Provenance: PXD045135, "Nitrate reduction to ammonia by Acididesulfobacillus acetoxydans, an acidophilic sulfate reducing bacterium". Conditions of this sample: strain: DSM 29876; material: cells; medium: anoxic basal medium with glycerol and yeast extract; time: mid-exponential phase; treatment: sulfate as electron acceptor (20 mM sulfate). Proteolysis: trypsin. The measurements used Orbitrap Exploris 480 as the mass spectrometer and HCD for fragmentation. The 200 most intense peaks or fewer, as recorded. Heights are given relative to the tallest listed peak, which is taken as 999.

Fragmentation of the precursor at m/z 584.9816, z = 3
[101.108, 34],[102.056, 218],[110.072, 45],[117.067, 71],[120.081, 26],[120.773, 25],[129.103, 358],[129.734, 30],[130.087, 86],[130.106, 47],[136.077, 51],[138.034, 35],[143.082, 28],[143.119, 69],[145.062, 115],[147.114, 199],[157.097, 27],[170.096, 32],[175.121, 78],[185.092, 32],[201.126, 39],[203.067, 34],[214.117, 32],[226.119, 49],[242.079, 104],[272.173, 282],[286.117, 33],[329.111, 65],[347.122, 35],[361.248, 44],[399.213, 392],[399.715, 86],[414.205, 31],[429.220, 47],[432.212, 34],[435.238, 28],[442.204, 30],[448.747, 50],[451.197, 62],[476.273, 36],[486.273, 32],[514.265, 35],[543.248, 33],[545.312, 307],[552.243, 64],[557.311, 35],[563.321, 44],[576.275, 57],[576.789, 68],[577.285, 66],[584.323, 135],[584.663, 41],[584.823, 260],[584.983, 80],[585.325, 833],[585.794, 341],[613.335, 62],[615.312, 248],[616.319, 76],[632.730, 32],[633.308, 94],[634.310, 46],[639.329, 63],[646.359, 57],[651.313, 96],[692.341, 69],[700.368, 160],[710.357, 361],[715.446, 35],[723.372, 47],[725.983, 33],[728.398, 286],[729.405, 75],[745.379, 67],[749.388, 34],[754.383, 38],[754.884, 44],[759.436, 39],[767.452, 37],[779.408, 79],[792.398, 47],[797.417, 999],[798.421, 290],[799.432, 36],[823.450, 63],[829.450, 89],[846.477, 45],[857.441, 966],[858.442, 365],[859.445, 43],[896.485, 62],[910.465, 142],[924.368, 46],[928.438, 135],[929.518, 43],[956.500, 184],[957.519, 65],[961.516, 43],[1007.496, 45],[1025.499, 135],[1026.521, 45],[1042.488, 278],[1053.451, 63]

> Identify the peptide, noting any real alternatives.
* ERLSELEVPSHETVK | 99%

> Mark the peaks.
immonium K at 101.11 | a1 at 102.06 | immonium H at 110.07 | y1-H2O at 129.10 | y1-NH3 at 130.09 | y1-H2O iso1 at 130.11 | y1 at 147.11 | internal PS-CO at 157.10 | internal PS at 185.09 | internal LS at 201.13 | y7++ at 399.21 | y7++ iso1 at 399.72 | b7++ at 429.22 | y8++ at 448.75 | internal PSHE at 451.20 | y4 at 476.27 | b4 at 486.27 | internal PSHET at 552.24 | y5 at 613.34 | b5 at 615.31 | b5 iso1 at 616.32 | b11++ at 639.33 | internal PSHETV at 651.31 | y6 at 700.37 | b6 at 728.40 | b6 iso1 at 729.41 | b13-H2O++ at 745.38 | b13++ at 754.38 | b13++ iso1 at 754.88 | y7-H2O at 779.41 | y7 at 797.42 | y7 iso1 at 798.42 | a7 at 829.45 | b7 at 857.44 | b7 iso1 at 858.44 | b7 iso2 at 859.45 | y8 at 896.49 | b8 at 956.50